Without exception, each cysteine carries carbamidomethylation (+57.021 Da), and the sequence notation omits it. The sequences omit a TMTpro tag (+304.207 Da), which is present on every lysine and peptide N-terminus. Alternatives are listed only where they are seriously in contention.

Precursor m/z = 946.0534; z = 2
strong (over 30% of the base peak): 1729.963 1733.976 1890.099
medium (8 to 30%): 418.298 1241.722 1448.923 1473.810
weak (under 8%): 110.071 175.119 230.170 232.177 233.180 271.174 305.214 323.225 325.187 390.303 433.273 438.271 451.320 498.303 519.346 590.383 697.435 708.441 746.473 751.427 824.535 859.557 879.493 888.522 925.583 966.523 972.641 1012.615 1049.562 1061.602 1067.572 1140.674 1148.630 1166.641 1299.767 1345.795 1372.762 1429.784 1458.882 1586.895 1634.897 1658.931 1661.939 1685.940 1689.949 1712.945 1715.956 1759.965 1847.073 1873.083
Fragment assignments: 175.119: y1, 824.535: y7, 925.583: y8, 1012.615: y9, 1140.674: y10, 1241.722: y11, 1372.762: y12, 1473.810: y13, 418.298: b1, 519.346: b2, 751.427: b4, 879.493: b5, 966.523: b6, 1067.572: b7, 1166.641: b8, 271.174: y2-NH3, 498.303: y4-NH3, 708.441: y6-NH3, 1049.562: b7-H2O, 1148.630: b8-H2O, 390.303: a1, 325.187: internal PLN, 438.271: internal PLNL, 305.214: cleaved tag
Peptide: ITMTQSTVPLNLIR
Match probability: 99%
PTMs: only the fixed ones; Elemental formula: C77[13C]7H148N20[15N]2O24S; Precursor error: -0.6 ppm; Matched intensity: 29%; Bond coverage: 9 of 13; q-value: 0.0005; From protein: Teneurin-2 (Tenm2, Q9R1K2); Order taken from the database: P9-I13

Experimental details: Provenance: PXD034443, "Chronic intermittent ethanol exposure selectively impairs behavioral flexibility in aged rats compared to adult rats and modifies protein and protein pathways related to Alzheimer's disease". The biological material was derived from Rattus norvegicus. Sample conditions: material: hippocampus; time: aged (70 weeks old at start); tmt mix: ethanol gavage and water gavage rats; fraction: 5. Protein digestion was performed with trypsin. Spectrometer: Q Exactive HF.